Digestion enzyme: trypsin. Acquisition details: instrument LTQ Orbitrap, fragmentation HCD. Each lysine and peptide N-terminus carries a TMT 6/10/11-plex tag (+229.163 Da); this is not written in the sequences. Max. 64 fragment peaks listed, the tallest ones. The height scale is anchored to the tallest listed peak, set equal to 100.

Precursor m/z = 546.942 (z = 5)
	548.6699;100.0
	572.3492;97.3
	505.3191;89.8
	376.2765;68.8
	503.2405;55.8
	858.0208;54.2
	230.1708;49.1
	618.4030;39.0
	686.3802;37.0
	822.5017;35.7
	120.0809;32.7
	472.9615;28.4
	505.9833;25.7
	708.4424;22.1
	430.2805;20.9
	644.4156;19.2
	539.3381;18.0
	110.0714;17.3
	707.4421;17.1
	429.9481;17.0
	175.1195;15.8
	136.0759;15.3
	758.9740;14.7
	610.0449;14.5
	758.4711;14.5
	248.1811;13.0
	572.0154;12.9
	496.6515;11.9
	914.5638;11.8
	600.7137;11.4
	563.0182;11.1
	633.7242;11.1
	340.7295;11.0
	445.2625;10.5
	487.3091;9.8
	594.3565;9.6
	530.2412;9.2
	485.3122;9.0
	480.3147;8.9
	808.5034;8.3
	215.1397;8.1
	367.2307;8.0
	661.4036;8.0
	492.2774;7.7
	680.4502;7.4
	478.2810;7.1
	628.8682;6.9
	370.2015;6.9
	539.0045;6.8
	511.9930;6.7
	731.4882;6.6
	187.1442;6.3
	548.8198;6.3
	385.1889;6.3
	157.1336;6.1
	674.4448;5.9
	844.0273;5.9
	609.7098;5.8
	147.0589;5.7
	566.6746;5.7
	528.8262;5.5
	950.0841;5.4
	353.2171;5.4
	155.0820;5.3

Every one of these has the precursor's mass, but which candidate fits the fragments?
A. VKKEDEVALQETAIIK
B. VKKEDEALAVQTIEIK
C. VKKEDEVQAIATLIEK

VKKEDEVQAIATLIEK, option C. Count of matched b and y ions: 8 for A, 8 for B and 17 for C.

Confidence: 99%
Ion assignments: 187.14 [internal TL-CO] | 215.14 [internal TL] | 230.17 [whole tag] | 376.28 [y1] | 429.95 [b5³⁺] | 430.28 [b5³⁺+i] | 472.96 [b6³⁺] | 487.31 [y2-H2O] | 505.32 [y2] | 505.98 [b7³⁺] | 548.67 [b8³⁺] | 572.35 [b9³⁺] | 610.04 [b10³⁺] | 618.40 [y3] | 633.72 [b11³⁺] | 644.42 [b5²⁺] | 731.49 [y4] | 758.47 [b7²⁺] | 758.97 [b7²⁺+i] | 822.50 [b8²⁺] | 858.02 [b9²⁺] | 914.56 [b10²⁺] | 950.08 [b11²⁺]